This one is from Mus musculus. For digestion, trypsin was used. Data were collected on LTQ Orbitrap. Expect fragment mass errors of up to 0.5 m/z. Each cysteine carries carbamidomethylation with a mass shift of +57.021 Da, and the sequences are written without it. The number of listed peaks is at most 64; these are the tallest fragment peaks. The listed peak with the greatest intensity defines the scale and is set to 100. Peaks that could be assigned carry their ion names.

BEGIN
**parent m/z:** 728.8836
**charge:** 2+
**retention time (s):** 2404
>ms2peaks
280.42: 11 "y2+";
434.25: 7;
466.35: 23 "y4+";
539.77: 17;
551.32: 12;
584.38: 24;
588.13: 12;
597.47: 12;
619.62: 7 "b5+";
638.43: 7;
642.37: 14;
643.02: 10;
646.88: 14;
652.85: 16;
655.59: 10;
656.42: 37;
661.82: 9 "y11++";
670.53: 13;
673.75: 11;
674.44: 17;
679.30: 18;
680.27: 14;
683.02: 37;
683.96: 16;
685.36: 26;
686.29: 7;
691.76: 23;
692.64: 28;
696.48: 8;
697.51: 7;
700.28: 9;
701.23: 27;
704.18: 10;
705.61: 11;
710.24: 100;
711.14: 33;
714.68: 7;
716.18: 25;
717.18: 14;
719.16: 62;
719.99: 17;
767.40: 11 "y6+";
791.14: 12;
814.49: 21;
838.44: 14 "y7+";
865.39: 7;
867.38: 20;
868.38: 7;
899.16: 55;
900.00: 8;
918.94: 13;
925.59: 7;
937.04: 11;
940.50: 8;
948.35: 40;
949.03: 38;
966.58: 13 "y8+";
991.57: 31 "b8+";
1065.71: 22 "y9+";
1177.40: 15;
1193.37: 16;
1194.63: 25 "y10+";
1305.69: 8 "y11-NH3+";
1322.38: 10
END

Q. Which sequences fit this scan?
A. K(+6.02)QEVQAWDGEVR(+6.02) - 99%

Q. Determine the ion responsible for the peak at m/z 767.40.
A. m/z 767.40 = y6+; the last 6 residues (WDGEVR), charge 1+.